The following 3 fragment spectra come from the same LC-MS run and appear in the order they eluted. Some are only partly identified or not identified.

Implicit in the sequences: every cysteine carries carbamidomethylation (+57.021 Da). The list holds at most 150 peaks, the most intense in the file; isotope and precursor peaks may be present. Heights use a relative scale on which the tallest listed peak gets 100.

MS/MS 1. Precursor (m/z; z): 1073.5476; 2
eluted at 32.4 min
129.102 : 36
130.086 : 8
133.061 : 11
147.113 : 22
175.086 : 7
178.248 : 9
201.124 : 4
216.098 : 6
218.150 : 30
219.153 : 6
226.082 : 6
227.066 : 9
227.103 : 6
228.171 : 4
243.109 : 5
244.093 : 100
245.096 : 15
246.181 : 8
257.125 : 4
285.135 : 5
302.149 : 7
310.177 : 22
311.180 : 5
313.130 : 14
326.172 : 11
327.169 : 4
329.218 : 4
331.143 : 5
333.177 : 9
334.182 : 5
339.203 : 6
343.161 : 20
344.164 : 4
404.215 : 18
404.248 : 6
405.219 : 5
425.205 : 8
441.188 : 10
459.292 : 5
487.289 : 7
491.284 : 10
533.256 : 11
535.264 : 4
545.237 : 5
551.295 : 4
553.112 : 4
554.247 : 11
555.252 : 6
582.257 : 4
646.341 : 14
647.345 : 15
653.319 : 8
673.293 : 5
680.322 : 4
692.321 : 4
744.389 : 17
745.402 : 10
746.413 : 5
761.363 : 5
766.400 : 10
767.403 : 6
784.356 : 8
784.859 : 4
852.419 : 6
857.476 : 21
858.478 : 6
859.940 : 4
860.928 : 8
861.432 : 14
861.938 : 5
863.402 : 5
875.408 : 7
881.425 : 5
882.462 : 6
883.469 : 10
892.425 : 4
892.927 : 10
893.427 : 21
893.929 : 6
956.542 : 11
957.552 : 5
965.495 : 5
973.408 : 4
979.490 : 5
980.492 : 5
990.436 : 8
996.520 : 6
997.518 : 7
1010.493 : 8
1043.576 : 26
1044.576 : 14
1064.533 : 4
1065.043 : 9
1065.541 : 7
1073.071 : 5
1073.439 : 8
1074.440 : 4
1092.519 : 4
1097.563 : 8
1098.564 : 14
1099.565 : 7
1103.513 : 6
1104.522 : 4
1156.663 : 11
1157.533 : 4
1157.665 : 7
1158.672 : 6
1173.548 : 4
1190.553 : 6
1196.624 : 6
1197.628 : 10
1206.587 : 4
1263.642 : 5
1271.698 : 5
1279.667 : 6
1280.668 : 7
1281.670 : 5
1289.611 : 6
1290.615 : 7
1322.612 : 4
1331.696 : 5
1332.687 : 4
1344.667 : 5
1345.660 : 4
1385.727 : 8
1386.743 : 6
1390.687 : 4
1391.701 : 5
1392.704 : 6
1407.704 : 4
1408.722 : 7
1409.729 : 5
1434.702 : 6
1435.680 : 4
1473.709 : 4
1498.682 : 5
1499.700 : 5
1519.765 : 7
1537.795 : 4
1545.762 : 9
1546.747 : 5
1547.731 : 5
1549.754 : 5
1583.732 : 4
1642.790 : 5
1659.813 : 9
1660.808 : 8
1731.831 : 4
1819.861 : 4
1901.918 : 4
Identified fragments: 129.10 y1-H2O, 130.09 y1-NH3, 147.11 y1, 228.17 b2, 246.18 y2, 310.18 VIN[-17.0265] internal, 311.18 VIN[-17.0265] internal isotope, 329.22 b3, 343.16 NDL internal, 344.16 NDL internal isotope, 404.25 y4, 459.29 a5, 487.29 b5, 491.28 y5, 744.39 y8, 761.36 b7, 857.48 y9, 858.48 y9 isotope, 863.40 b17-NH3^2+, 875.41 b8, 956.54 y10, 957.55 y10 isotope, 973.41 b9-NH3, 990.44 b9, 1043.58 y11, 1044.58 y11 isotope, 1064.53 parent-H2O^2+, 1065.04 parent-NH3^2+, 1065.54 parent-NH3^2+ isotope, 1103.51 b10, 1104.52 b10 isotope, 1156.66 y12, 1157.67 y12 isotope, 1158.67 y12 2nd isotope, 1190.55 b11, 1271.70 y13, 1289.61 b12, 1290.62 b12 isotope, 1385.73 y14, 1545.76 y15, 1642.79 y16-NH3, 1659.81 y16, 1660.81 y16 isotope, 1901.92 y19-NH3
Peptide call: KVTSANCNDLSVIN[-17.0265]GVSGTVK 70%

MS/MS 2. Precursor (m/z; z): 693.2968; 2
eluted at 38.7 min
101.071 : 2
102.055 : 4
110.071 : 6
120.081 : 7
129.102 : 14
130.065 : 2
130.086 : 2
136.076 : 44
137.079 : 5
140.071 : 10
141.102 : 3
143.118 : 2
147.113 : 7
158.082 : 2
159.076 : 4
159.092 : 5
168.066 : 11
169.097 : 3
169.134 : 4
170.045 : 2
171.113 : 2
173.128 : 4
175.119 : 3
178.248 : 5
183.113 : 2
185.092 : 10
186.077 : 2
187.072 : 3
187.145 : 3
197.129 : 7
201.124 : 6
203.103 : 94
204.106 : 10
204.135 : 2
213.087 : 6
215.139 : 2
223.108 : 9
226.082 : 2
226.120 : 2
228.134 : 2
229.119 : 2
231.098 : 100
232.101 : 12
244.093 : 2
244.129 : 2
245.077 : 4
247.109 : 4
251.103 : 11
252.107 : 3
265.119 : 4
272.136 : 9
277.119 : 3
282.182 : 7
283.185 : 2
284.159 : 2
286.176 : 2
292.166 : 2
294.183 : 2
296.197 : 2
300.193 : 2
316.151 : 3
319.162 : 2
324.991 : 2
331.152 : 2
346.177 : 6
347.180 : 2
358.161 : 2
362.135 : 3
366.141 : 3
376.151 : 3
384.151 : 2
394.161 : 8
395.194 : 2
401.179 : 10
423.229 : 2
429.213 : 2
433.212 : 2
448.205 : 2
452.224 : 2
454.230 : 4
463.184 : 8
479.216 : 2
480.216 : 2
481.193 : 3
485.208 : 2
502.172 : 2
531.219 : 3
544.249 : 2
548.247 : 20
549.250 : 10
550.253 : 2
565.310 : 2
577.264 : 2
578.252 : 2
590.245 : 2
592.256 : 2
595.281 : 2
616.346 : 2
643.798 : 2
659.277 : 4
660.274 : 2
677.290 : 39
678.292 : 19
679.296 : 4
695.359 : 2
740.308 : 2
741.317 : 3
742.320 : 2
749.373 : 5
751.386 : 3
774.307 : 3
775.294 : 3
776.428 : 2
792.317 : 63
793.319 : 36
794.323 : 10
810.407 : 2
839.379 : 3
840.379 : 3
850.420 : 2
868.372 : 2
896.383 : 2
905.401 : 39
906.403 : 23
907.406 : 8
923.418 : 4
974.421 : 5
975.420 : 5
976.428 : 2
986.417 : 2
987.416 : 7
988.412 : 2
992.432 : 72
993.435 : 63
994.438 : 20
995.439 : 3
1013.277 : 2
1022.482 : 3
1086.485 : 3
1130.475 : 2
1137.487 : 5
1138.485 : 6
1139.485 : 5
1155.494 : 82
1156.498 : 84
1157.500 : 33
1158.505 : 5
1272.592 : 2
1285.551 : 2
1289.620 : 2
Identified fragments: 102.06 immonium E, 120.08 immonium F, 136.08 immonium Y, 137.08 immonium Y isotope, 173.13 SL-CO internal, 175.12 y1, 183.11 SL-H2O internal, 201.12 SL internal, 203.10 a2, 204.11 a2 isotope, 213.09 b2-H2O, 223.11 YS-CO internal, 229.12 LD internal, 231.10 b2, 232.10 b2 isotope, 245.08 DE internal, 251.10 YS internal, 252.11 YS internal isotope, 272.14 y2, 277.12 EF internal, 316.15 SLD internal, 358.16 LDE internal, 376.15 b3-H2O, 384.15 y3-NH3, 394.16 b3, 401.18 y3, 463.18 b4-H2O, 479.22 YSLD internal, 481.19 b4, 531.22 y4-NH3, 548.25 y4, 549.25 y4 isotope, 550.25 y4 2nd isotope, 578.25 y9^2+, 659.28 y5-H2O, 677.29 y5, 678.29 y5 isotope, 679.30 y5 2nd isotope, 774.31 y6-H2O, 775.29 y6-NH3, 792.32 y6, 793.32 y6 isotope, 794.32 y6 2nd isotope, 905.40 y7, 906.40 y7 isotope, 907.41 y7 2nd isotope, 974.42 y8-H2O, 975.42 y8-H2O isotope, 976.43 y8-H2O 2nd isotope, 992.43 y8, 993.44 y8 isotope, 994.44 y8 2nd isotope, 995.44 y8 3rd isotope, 1137.49 y9-H2O, 1138.49 y9-H2O isotope, 1139.49 y9-H2O 2nd isotope, 1155.49 y9, 1156.50 y9 isotope, 1157.50 y9 2nd isotope, 1158.51 y9 3rd isotope
Peptide call: TEYSLDEFEN[-17.0265]R 75%

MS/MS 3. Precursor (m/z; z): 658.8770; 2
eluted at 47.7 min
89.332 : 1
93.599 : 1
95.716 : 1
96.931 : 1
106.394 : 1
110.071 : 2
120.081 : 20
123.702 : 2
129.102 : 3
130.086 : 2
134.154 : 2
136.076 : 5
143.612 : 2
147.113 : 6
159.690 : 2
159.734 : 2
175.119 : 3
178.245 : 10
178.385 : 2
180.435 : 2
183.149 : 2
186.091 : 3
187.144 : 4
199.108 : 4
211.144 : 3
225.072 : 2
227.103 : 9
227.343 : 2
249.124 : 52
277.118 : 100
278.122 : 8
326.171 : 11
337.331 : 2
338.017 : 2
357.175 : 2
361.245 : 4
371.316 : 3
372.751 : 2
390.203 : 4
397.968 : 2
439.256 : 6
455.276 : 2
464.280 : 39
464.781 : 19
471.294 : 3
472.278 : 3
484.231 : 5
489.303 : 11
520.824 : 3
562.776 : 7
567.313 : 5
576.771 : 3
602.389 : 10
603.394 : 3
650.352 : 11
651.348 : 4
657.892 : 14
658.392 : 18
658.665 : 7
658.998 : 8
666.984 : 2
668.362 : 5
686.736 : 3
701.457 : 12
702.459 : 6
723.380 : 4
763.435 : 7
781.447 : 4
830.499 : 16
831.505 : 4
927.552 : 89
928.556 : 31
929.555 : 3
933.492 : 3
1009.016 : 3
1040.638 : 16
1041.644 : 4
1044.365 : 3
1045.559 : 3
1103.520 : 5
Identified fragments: 120.08 immonium F, 129.10 y1-H2O, 130.09 y1-NH3, 147.11 y1, 183.15 LP-CO internal, 199.11 PE-CO internal, 211.14 LP internal, 227.10 PE internal, 249.12 a2, 277.12 b2, 278.12 b2 isotope, 326.17 PEV internal, 361.25 y3, 390.20 b3, 439.26 LPEV internal, 455.28 y8-H2O^2+, 464.28 y8^2+, 464.78 y8^2+ isotope, 471.29 y4-H2O, 472.28 y4-NH3, 489.30 y4, 520.82 y9^2+, 567.31 PEVIQ internal, 602.39 y5, 603.39 y5 isotope, 668.36 PEVIQT internal, 701.46 y6, 702.46 y6 isotope, 830.50 y7, 831.51 y7 isotope, 927.55 y8, 928.56 y8 isotope, 929.56 y8 2nd isotope, 1040.64 y9, 1041.64 y9 isotope
Peptide call: FELPEVIQTIK 99%

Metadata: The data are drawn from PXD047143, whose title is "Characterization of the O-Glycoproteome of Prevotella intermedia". The sample analysed here came from Prevotella intermedia ATCC 25611 = DSM 20706. Conditions of this sample: strain: ATCC 25611. Proteins were subjected to digestion with trypsin. The instrument in this experiment was Orbitrap Fusion Lumos.